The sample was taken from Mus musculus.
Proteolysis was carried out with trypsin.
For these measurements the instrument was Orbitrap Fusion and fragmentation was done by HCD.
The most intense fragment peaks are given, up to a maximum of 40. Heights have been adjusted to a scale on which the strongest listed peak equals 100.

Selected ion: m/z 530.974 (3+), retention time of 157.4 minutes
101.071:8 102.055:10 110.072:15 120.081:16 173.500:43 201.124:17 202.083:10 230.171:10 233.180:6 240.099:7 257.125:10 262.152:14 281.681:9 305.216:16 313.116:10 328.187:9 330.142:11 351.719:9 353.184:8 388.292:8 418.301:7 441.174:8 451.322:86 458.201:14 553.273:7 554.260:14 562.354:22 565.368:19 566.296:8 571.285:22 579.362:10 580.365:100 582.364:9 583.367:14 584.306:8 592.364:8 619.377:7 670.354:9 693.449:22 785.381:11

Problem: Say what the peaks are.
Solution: {"y1 +K[TMTpro]": 451.322, "y2 +E": 580.365, "y3 +I": 693.449, "b2 +SN": 202.083, "b3 +Q": 330.142, "b4 +Q": 458.201, "b5 +L": 571.285, "b6 +V": 670.354, "b7 +D": 785.381, "y2-H2O": 562.354, "y2-H2O++": 281.681, "b3-NH3": 313.116, "b4-NH3": 441.174, "b5-H2O": 553.273, "b5-NH3": 554.260, "int(QQ)": 257.125, "int(LVD)": 328.187, "immonium Q": 101.071, "immonium E": 102.055, "intact tag": 305.216}

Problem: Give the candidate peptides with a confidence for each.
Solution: SNQQLVDIIEK[TMTpro]
Estimated confidence: high
Lower-ranked matches: none close

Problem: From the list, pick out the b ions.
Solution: b2, b3, b4, b5, b6 and b7.